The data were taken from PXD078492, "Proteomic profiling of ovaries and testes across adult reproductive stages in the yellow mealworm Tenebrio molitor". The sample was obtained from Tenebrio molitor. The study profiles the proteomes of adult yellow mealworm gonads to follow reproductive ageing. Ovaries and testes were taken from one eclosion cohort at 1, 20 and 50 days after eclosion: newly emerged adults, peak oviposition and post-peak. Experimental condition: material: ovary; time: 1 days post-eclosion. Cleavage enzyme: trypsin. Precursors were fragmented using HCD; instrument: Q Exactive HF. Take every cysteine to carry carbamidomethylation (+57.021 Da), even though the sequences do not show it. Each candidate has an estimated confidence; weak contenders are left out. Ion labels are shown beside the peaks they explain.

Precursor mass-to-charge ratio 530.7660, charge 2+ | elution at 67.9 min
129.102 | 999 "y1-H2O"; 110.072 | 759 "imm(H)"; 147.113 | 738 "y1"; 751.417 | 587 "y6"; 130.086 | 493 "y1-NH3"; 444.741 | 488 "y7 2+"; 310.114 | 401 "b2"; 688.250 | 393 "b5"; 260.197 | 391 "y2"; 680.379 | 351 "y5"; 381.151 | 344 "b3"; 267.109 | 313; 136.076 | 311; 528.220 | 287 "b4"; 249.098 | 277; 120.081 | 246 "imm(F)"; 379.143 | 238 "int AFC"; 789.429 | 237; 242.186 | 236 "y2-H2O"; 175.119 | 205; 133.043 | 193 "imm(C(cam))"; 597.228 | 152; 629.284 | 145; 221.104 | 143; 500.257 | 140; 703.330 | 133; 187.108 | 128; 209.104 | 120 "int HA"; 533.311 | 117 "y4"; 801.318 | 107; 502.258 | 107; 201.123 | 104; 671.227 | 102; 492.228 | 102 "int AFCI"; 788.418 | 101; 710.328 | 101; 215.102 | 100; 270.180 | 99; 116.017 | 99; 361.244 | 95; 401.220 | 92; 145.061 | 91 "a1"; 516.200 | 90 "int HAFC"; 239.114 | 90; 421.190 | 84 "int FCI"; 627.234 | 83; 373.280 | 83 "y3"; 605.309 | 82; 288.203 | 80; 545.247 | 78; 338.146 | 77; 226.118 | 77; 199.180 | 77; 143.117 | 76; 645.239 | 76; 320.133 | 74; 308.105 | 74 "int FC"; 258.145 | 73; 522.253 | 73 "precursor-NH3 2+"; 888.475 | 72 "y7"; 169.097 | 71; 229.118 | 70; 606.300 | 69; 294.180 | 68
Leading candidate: (carb)-EHAFCILK
Reliability: 90%
Competing matches: none in contention
PTMs: carbamylation on the N-terminus; Molecular formula: C47H73N13O13S; Theoretical neutral mass: 1059.5172 Da; Precursor error: +0.3 ppm; Bond coverage: 7 of 7; Order not fixed by the main ion series: none